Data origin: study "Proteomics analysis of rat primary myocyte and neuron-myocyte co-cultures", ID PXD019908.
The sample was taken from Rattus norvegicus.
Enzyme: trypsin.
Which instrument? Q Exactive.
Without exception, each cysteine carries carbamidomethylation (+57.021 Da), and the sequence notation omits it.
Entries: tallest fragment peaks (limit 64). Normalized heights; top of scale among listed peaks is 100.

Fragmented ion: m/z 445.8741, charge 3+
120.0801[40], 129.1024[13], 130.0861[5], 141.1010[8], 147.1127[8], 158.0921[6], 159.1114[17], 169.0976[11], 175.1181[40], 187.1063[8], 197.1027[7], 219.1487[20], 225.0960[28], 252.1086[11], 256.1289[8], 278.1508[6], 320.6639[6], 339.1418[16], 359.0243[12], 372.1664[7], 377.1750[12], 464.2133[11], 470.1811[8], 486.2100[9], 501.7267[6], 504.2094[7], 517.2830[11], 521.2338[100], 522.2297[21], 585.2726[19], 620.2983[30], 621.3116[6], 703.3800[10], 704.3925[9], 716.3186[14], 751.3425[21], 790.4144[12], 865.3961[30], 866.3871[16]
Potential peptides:
* VFSHNMVGSSDR (near certain, 99%)
Mods: none | Elemental formula: C55H86N18O19S | Error: -2.4 ppm | Bond coverage: 8 of 11 | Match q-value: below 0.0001 | Organism: Rattus norvegicus | Precursor neutral mass: 1334.600 Da | Order not fixed by the main ion series: V1-S3, S10-D11
Interpreted peaks: [(120.0801, "immonium F"), (158.0921, "y1-NH3+"), (175.1181, "y1+"), (219.1487, "a2+"), (252.1086, "internal-HN"), (339.1418, "internal-SHN"), (372.1664, "internal-FSH"), (377.1750, "y3+"), (464.2133, "y4+"), (470.1811, "internal-SHNM"), (486.2100, "internal-FSHN"), (501.7267, "y9++"), (504.2094, "y5-NH3+"), (521.2338, "y5+"), (585.2726, "b5+"), (620.2983, "y6+"), (716.3186, "b6+"), (751.3425, "y7+"), (865.3961, "y8+")]